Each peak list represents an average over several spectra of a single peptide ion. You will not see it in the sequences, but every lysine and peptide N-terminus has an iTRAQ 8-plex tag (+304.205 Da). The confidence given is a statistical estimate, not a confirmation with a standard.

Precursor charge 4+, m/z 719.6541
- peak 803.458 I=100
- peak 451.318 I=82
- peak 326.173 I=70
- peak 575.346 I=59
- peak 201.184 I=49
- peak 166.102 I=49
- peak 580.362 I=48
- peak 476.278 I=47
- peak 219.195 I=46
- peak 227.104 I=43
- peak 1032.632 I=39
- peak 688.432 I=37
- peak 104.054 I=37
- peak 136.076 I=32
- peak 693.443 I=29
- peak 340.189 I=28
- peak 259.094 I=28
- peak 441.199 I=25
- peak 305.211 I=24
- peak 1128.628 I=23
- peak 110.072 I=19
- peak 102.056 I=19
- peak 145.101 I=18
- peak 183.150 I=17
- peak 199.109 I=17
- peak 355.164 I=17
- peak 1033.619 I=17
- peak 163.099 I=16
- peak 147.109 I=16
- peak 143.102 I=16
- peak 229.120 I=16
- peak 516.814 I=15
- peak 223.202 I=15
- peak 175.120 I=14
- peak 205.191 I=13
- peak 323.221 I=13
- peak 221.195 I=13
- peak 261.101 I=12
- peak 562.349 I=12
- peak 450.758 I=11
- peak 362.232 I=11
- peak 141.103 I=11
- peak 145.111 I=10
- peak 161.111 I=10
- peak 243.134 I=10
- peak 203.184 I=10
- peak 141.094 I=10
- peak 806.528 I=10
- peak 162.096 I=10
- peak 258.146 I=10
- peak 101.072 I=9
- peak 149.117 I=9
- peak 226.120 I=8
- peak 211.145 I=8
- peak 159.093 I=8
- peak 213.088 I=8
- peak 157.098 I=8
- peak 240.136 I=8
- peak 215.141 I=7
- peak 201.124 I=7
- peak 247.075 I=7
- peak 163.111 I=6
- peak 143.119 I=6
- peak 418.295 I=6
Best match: GNVIDPLDMVDGISLPELLEK (high, 99%)
PTMs: only the fixed ones | Formula: C114[13C]14H215N29[15N]2O40S | Share of listed intensity explained: 53% | Order not fixed by the main ion series: P6-D8, M9-L15, P16-E17
Annotated peaks: 102.056: Imm-E, 104.054: Imm-M, 240.136: int(GIS-18), 258.146: int(GIS), 305.211: tag ion, 326.173: int(IDP), 340.189: int(LPE), 362.232: b1, 441.199: int(DPLD), 451.318: y1, 476.278: b2, 516.814: y6^2+, 562.349: y2-18, 575.346: b3, 580.362: y2, 688.432: b4, 693.443: y3, 803.458: b5, 806.528: y4, 1032.632: y6, 1033.619: y6 isotope, 1128.628: b8

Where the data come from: Species: Escherichia coli. For these spectra the fragmentation method was HCD.